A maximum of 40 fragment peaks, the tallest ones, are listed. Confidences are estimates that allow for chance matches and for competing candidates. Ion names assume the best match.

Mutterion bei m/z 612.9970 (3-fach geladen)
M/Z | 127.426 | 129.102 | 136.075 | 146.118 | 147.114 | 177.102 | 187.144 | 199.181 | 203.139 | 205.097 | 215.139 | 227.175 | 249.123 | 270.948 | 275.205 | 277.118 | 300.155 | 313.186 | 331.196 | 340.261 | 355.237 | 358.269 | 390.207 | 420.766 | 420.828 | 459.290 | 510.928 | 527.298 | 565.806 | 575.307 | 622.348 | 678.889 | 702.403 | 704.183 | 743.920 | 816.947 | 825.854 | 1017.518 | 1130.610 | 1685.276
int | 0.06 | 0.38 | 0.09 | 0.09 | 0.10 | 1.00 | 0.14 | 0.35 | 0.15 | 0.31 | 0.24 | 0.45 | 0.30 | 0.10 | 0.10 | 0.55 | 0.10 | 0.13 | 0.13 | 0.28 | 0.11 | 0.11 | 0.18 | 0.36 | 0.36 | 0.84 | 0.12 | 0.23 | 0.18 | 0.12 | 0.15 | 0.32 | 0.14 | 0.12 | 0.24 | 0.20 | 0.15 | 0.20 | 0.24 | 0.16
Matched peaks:
- 147.114: y1
- 275.205: y2
- 459.290: y4
- 702.403: y6
- 1017.518: y9
- 1130.610: y10
- 565.806: y10^2+
- 622.348: y11^2+
- 678.889: y12^2+
- 816.947: y14^2+
- 205.097: b2
- 129.102: y1-H2O
- 177.102: a2
- 300.155: int LDA
- 313.186: int PSK
- 340.261: int ILL
Ranked matches: {"GFFEILLDAEKDPSKK": "firm, 99%"}
PTMs: none
Calculated monoisotopic mass: 1835.9669 Da
Mass error: +1.2 ppm
Backbone bonds with an ion: 9 of 15
Protein match: LOW QUALITY PROTEIN: apolipophorins-like (LOC103505251, A0A3Q0IJI9)
Stretches of unproven order: G1-F2, F3-E4, D8-E10, K11-D12, P13-S14

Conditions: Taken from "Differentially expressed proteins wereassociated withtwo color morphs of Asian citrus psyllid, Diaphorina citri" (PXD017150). The sample material stems from Diaphorina citri. The digesting enzyme was trypsin. The measurements were made on Q Exactive.